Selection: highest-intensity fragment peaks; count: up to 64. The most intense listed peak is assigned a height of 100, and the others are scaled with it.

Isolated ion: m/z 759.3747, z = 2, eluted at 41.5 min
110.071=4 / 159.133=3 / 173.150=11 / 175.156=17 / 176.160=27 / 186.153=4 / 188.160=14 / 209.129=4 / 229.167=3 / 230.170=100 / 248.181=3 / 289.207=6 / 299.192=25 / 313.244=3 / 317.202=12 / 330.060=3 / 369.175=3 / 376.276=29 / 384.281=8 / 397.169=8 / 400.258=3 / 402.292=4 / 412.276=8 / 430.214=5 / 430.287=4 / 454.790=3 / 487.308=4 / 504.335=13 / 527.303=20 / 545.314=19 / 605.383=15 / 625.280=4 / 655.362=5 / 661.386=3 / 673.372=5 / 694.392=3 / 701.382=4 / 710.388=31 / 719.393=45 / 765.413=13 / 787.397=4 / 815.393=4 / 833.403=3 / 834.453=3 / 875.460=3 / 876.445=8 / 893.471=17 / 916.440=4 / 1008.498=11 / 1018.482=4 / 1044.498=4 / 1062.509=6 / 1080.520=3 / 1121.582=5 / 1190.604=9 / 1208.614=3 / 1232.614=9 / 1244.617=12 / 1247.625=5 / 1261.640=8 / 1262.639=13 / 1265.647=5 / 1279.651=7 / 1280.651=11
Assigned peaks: 376.276 -> y1 +K[+229.1629], 504.335 -> y2 +Q, 605.383 -> y3 +T, 765.413 -> y4 +C[+57.0215], 893.471 -> y5 +Q, 1008.498 -> y6 +D, 1121.582 -> y7 +I, 397.169 -> b1 +[+229.1629]-S[+79.9663], 625.280 -> b3 +ID, 487.308 -> y2-NH3, 875.460 -> y5-H2O, 876.445 -> y5-NH3, 412.276 -> b2-H3PO4, 527.303 -> b3-H3PO4, 655.362 -> b4-H3PO4, 815.393 -> b5-H3PO4, 916.440 -> b6-H3PO4, 1044.498 -> b7-H3PO4, 369.175 -> a1, 710.388 -> precursor-H3PO4 2+, 230.170 -> tag ion
Possible peptides:
- [+229.1629]-S[+79.9663]IDQC[+57.0215]TQK[+229.1629] | 99%
Modifications: a TMT 6/10/11-plex tag on the N-terminus, phosphorylation on S1, carbamidomethylation on C5 and a TMT 6/10/11-plex tag on K8 | Molecular formula: C54[13C]8H107N14[15N]2O23PS | Bonds covered: 7 of 7 | From protein: THO complex subunit 2, putative (PF3D7_1249800, Q8I4T6) | Taxon: Plasmodium falciparum | Precursor neutral mass: 1516.735 Da | Order not shown by the fragments: none

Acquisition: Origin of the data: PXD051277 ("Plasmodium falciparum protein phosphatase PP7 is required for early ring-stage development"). The sample originates from Plasmodium falciparum 3D7. Conditions of this sample: strain: 3D7 DiCre PP7-HA:loxP; material: schizonts (saponin-lysed parasite pellet); medium: RPMI 1640 with Albumax II in human erythrocytes; extract: SMOAC phosphopeptide enrichment, basic reversed-phase fractionation; tmt channels: vehicle (DMSO) vs rapamycin-induced PP7 disruption, 5 each; fraction: fraction 4. Proteins were cut into peptides with trypsin. The measurements used Orbitrap Eclipse as the mass spectrometer and HCD for fragmentation.